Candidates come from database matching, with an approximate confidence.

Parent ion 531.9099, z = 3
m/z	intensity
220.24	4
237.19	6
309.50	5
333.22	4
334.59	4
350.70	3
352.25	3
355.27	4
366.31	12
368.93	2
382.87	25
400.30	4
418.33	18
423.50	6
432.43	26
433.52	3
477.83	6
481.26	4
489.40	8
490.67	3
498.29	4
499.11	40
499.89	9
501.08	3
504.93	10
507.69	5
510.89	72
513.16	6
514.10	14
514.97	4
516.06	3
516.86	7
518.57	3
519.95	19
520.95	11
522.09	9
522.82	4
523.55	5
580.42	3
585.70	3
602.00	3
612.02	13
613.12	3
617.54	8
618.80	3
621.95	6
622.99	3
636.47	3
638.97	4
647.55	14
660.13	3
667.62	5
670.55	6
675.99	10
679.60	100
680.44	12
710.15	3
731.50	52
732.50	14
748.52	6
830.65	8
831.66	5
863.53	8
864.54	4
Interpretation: VHDAGHM(ox)VPM(ox)DQPK
Est. probability: 0.99
Next best: none found
Modifications: oxidation on M7 and oxidation on M10
Molecular formula: C66H104N20O22S2
Precursor mass error: +0.2 ppm
Intensity explained: 49%
Backbone bonds with an ion: 8 of 13
Residues the ladder does not order: A4-H6, P9-D11, P13-K14
Peak identities: y6 = 731.50 | y7 = 830.65 | y8 2+ = 489.40 | y11 2+ = 621.95 | y12 2+ = 679.60 | y13 3+ = 499.11 | b3 = 352.25 | b6 = 617.54 | b7 2+ = 382.87 | b8 = 863.53 | b8 2+ = 432.43 | b11 2+ = 612.02 | b12 2+ = 675.99 | y6 M+1 = 732.50 | y7 M+1 = 831.66 | b8 M+1 = 864.54

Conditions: The sample is from Selaginella moellendorffii. The sample: run type: fraction series; material: green tissue; extract: native protein extract, size exclusion chromatography; fraction: SEC fraction 20. Cleaved with trypsin. For these measurements the instrument was Orbitrap Fusion Lumos. Fragments were measured at unit resolution, so match them within 0.5 m/z.